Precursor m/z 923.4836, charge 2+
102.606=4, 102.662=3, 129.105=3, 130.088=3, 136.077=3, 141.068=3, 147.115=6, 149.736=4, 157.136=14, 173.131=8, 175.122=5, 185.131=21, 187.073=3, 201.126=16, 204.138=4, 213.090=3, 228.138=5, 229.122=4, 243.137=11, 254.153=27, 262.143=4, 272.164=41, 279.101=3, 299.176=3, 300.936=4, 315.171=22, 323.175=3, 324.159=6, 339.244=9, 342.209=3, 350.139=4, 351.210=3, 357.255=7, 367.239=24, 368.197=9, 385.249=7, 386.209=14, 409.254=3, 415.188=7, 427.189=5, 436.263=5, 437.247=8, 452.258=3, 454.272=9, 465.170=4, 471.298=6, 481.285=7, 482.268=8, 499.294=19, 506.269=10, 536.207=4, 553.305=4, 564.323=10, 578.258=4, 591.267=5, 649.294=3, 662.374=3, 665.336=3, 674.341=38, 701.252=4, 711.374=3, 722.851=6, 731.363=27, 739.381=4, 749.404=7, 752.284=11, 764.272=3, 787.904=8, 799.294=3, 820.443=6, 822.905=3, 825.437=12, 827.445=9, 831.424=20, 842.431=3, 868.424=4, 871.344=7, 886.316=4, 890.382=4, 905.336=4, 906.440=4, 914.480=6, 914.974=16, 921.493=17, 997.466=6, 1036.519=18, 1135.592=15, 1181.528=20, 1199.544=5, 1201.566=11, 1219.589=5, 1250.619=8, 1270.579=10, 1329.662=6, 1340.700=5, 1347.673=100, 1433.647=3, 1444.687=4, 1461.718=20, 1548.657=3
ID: ALSLNPDVDTASRPFDK
ID confidence: high, 99%
Competing matches: none found
Mods: none; Chemical formula: C80H128N22O28; Bonds covered: 14 of 16; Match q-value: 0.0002; From protein: 3-oxoacyl-[acyl-carrier-protein] synthase 2 (fabF, A0A1D2KUI8); Residues: 207-223; Organism: Brochothrix thermosphacta; Order not fixed by the main ion series: A1-L2, P14-F15
Ions assigned: 129.105 (y1-H2O); 130.088 (y1-NH3); 147.115 (y1); 157.136 (a2); 173.131 (int. LS-CO); 185.131 (b2); 201.126 (int. LS); 213.090 (int. PD); 228.138 (int. LN); 254.153 (b3-H2O); 262.143 (y2); 272.164 (b3); 315.171 (int. SLN); 357.255 (a4); 367.239 (b4-H2O); 385.249 (b4); 427.189 (int. PDVD); 471.298 (a5); 481.285 (b5-H2O); 482.268 (b5-NH3); 499.294 (b5); 506.269 (y4); 662.374 (y5); 665.336 (y12-H2O^2+); 674.341 (y12^2+); 711.374 (b7); 722.851 (y13-NH3^2+); 731.363 (y13^2+); 749.404 (y6); 787.904 (y14^2+); 820.443 (y7); 822.905 (y15-NH3^2+); 831.424 (y15^2+); 914.480 (prec-H2O^2+); 914.974 (prec-NH3^2+); 921.493 (y8); 1036.519 (y9); 1135.592 (y10); 1250.619 (y11); 1329.662 (y12-H2O); 1340.700 (b13); 1347.673 (y12); 1444.687 (y13-NH3); 1461.718 (y13)
Likely also present: ADIDYAWEEADTTYGK/2 at m/z 924.42, with 187.073 (b2); 204.138 (y2); 415.188 (b4); 578.258 (b5); 649.294 (b6); 1199.544 (y10); 1270.579 (y11); 1433.647 (y12)

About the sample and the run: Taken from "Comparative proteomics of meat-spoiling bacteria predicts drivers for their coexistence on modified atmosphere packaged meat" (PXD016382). Conditions of this sample: material: bacterial cells; medium: meat simulation medium; time: exponential growth phase. Protein cleavage by trypsin. The fragmentation method was HCD, and the measurements were made on Q Exactive HF-X.